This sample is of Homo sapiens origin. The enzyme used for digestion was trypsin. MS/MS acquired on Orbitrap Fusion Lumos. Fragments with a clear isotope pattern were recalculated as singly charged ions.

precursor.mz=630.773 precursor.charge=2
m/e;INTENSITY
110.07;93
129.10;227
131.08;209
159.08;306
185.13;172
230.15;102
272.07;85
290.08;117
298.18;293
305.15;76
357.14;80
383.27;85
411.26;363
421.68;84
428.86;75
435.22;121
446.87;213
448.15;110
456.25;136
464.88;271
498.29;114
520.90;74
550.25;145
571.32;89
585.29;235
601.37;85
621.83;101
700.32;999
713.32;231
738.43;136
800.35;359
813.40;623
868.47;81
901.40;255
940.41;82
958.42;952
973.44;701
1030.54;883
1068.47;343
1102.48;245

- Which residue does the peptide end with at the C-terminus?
  R (arginine).

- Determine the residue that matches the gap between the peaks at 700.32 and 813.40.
  The separation is 113.08, consistent with leucine or isoleucine (L/I) at residue mass 113.08.

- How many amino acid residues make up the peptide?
  Number of residues: 11.

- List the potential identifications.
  {"SAEC[Carbamidomethyl]IDEAAER[Label:13C(6)15N(4)]": "near certain, 99%"}

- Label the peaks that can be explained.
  {"y6": 700.32, "y8": 973.44, "y7": 813.40, "b2": 159.08, "y9": 1102.48, "y5": 585.29, "a2": 131.08, "y1": 185.13, "y4": 456.25, "b4": 448.15}

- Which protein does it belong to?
  Xaa-Arg dipeptidase (PM20D2, Q8IYS1), residues 27 to 37.

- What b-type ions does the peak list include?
  b2 and b4.

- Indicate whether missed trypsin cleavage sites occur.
  Missed cleavages: none.

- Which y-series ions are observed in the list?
  y1, y4, y5, y6, y7, y8 and y9.